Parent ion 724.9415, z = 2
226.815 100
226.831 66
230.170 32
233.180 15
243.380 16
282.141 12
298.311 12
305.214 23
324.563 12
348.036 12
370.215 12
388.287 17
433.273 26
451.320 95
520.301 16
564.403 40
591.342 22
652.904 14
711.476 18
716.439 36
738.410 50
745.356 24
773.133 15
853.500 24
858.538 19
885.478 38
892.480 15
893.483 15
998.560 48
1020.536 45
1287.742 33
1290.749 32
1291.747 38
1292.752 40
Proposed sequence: (tmtpro)-QSAFFLK(tmtpro)
Confidence: very strong
Mods: a TMTpro tag on the N-terminus and a TMTpro tag on K7
Formula: C57[13C]14H111N11[15N]4O16
Monoisotopic mass: 1447.8684 Da
Cleavages seen: 6 of 6
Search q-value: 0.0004
From protein: Uncharacterized protein (Bd2814, Q6MJG3)
Taxon: Bdellovibrio bacteriovorus
Precursor neutral mass: 1447.868 Da
Residues whose order the peaks leave open: none
Fragment annotation: whole tag at 305.214; b1+ at 433.273; y1+ at 451.320; b2+ at 520.301; y2+ at 564.403; b3+ at 591.342; y3+ at 711.476; b4+ at 738.410; y4+ at 858.538; b5+ at 885.478; b6+ at 998.560

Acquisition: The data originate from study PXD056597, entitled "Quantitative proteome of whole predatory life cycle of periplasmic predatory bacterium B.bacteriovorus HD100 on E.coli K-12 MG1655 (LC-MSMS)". The specimen is from Bdellovibrio bacteriovorus HD100. Experimental condition: strain: HD100 and K-12 MG1655; material: cell pellet; genotype: wild type; medium: Ca/HEPES buffer. Proteins were subjected to digestion with trypsin. Instrument = Orbitrap Fusion Lumos.